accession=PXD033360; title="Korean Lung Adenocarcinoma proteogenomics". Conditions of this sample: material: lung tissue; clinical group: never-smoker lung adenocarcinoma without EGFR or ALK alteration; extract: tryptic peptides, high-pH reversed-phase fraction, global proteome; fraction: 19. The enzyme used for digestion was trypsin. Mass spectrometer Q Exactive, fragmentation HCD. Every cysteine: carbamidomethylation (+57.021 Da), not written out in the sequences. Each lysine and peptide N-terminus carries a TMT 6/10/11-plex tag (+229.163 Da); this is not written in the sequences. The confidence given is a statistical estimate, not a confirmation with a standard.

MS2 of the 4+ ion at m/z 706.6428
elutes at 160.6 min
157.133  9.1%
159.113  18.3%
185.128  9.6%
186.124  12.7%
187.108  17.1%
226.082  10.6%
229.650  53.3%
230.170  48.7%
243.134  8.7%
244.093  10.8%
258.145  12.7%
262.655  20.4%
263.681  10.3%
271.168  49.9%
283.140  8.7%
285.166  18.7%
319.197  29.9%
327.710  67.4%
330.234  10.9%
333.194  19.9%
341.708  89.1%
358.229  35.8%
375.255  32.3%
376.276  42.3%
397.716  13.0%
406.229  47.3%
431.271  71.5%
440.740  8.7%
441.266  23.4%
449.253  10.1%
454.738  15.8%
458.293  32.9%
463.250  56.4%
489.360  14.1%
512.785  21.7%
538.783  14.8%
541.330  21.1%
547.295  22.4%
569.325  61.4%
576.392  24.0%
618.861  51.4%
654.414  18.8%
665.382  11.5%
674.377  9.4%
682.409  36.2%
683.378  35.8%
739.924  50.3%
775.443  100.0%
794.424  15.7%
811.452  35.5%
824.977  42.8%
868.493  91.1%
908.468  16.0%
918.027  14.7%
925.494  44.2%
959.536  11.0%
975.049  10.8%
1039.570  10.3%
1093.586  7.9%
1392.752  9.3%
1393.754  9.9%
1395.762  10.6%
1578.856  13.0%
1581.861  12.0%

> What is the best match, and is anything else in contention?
{"QM(ox)QLENVSVALEFLDRESIK": 0.90}

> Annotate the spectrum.
230.170 is whole tag, 258.145 is int. SVA, 330.234 is a1+, 358.229 is b1+, 376.276 is y1+, 431.271 is y5++, 441.266 is b2-CH4SO+, 489.360 is y2+, 569.325 is b3-CH4SO+, 576.392 is y3+, 618.861 is y8++, 674.377 is y9-H2O++, 682.409 is b4-CH4SO+, 683.378 is y9++, 739.924 is y10++, 775.443 is y11++, 811.452 is b5-CH4SO+, 824.977 is y12++, 868.493 is y13++, 918.027 is y14++, 925.494 is b6-CH4SO+, 959.536 is y6-NH3+, 975.049 is y15++, 1039.570 is y16++

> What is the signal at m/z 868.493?
m/z 868.493 is y13++: the last 13 residues (SVALEFLDRESIK), charge 2+.

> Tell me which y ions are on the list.
y1, y2, y3, y5, y8, y9, y10, y11, y12, y13, y14, y15 and y16.

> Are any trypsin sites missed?
1, on the C-terminal side of R16.